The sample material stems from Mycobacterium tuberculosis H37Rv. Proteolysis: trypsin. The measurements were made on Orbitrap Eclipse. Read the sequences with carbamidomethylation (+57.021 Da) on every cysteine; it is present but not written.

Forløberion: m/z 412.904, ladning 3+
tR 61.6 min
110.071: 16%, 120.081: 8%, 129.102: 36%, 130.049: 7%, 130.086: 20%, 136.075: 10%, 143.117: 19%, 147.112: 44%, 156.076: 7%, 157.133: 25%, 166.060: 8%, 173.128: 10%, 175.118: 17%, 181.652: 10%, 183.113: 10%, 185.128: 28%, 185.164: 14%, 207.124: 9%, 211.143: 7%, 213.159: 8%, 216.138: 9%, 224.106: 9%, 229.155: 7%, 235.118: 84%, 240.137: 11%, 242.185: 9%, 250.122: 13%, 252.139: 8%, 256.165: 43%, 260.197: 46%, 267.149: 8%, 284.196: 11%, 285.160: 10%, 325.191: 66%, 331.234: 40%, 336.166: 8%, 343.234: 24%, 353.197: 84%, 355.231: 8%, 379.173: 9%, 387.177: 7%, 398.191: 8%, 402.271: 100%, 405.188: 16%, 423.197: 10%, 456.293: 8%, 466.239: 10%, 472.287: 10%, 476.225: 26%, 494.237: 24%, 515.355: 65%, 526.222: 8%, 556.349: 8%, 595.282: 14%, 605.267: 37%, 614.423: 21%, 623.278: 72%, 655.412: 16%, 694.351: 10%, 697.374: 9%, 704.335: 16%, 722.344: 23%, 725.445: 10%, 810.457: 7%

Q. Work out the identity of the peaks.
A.
Imm-H 110.071
y1-H2O 129.102
y1-NH3 130.086
y1 147.112
internal-IA-CO 157.133
internal-IA 185.128
internal-VI-CO 185.164
a2 207.124
internal-VI 213.159
b2 235.118
y2-H2O 242.185
internal-IAA 256.165
y2 260.197
internal-VIA 284.196
y3 331.234
b3 336.166
internal-VIAA 355.231
y4 402.271
b4-H2O 405.188
b4 423.197
a5 466.239
b5-H2O 476.225
b5 494.237
y5 515.355
a6 595.282
b6-H2O 605.267
y6 614.423
b6 623.278
a7 694.351
b7-H2O 704.335
b7 722.344

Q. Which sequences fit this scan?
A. PHTSAEVIAALK
Probability: 0.98

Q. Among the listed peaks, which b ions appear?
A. b2, b3, b4, b5, b6 and b7.

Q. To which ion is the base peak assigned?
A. The peak at m/z 402.271 is assigned to y4, which represents the last 4 residues (AALK), charge 1+.

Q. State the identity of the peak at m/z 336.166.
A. The m/z 336.166 peak is b3, meaning the first 3 residues (PHT), charge 1+.